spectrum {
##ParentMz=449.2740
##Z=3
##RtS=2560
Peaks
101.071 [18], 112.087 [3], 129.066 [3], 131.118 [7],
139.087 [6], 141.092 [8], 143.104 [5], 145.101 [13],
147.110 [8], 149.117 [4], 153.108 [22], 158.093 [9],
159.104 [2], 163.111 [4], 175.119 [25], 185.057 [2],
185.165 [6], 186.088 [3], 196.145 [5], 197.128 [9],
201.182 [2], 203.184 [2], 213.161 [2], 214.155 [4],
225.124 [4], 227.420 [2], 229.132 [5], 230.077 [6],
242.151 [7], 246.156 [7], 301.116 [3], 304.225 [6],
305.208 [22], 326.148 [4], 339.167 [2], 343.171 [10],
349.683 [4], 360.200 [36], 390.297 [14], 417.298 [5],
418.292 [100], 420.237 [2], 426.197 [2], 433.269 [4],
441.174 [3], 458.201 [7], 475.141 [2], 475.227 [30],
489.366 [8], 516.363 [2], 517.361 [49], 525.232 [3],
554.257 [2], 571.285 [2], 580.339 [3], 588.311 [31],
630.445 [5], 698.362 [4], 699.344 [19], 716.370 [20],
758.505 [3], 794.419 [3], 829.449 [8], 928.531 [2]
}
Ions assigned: 175.12 -> y1, 246.16 -> y2, 360.20 -> y3, 475.23 -> y4, 588.31 -> y5, 716.37 -> y6, 829.45 -> y7, 928.53 -> y8, 418.29 -> b1, 517.36 -> b2, 630.45 -> b3, 758.51 -> b4, 158.09 -> y1-NH3, 229.13 -> y2-NH3, 343.17 -> y3-NH3, 458.20 -> y4-NH3, 571.29 -> y5-NH3, 698.36 -> y6-H2O, 699.34 -> y6-NH3, 349.68 -> y6-H2O^2+, 390.30 -> a1, 489.37 -> a2, 185.17 -> int(VL-CO), 186.09 -> int(NA), 213.16 -> int(VL), 214.16 -> int(LQ-CO), 230.08 -> int(DN), 242.15 -> int(LQ), 301.12 -> int(DNA), 101.07 -> imm(Q), 112.09 -> imm(R-NH3)
Proposed sequence: (+304.21)-IVLQIDNAR (confidence 65%); alternatively (+304.21)-LVLQIDNAR (confidence 35%)
The sequence fits with Ile and with Leu.
Neutral mass: 1344.800 Da

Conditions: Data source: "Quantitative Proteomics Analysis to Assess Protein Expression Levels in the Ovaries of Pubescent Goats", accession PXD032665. The sample is from Capra hircus. enzyme=trypsin. The spectra were recorded on Q Exactive HF.